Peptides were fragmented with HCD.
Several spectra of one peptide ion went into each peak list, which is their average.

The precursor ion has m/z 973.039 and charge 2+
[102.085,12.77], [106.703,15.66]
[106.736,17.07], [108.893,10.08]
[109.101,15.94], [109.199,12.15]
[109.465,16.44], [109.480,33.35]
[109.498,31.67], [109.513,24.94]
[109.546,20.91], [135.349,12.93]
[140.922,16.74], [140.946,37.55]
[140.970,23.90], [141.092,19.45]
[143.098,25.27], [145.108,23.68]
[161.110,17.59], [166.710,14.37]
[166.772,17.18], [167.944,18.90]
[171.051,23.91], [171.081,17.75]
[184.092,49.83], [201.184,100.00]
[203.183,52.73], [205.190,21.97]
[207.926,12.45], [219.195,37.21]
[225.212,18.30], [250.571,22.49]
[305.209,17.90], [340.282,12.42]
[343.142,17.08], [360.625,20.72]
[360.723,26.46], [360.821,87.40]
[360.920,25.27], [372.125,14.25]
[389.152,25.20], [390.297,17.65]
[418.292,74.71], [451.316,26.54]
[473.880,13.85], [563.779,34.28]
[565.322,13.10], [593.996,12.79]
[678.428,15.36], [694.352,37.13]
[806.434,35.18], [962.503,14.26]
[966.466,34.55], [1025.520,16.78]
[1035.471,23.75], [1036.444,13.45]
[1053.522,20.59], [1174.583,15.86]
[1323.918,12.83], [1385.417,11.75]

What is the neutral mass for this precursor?
1944.063 Da [(m/z − 1.00728) × 2].

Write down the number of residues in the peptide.
Residues: 11.

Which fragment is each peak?
451.316 is y1 +K[+304.2054], 678.428 is y3 +LN, 418.292 is b1 +[+304.2054]-L, 806.434 is b4 +C[+57.0215]DL, 966.466 is b5 +C[+57.0215], 1035.471 is b6-18, 390.297 is a1, 305.209 is cleaved tag

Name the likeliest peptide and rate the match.
[+304.2054]-LC[+57.0215]DLC[+57.0215]SITLNK[+304.2054]
Assignment confidence: high

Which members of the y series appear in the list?
y1 and y3.